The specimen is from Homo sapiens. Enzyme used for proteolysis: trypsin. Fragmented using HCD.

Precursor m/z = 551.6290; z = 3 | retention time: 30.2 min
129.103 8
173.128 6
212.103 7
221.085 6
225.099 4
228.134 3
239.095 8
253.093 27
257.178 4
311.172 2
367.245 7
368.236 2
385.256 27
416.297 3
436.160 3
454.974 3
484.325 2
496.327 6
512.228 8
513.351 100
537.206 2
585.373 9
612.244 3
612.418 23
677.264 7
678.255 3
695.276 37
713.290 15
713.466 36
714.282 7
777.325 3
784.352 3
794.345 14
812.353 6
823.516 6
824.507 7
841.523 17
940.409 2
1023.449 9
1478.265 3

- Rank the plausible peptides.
  DHSNTGTVQTVPLRK (confidence 99%)

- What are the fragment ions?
  - 416.297: y3
- 513.351: y4
- 257.178: y4++
- 612.418: y5
- 713.466: y6
- 841.523: y7
- 253.093: b2
- 713.290: b7
- 812.353: b8
- 940.409: b9
- 129.103: y1-H2O
- 496.327: y4-NH3
- 823.516: y7-H2O
- 436.160: b4-H2O
- 537.206: b5-H2O
- 695.276: b7-H2O
- 794.345: b8-H2O
- 1023.449: b10-H2O
- 512.228: b10-H2O++
- 225.099: a2
- 784.352: a8
- 228.134: internal VQ
- 367.245: internal PLR

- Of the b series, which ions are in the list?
  b2, b7, b8 and b9.

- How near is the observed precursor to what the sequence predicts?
  The calculated m/z is 551.6287, so the error is +0.6 ppm.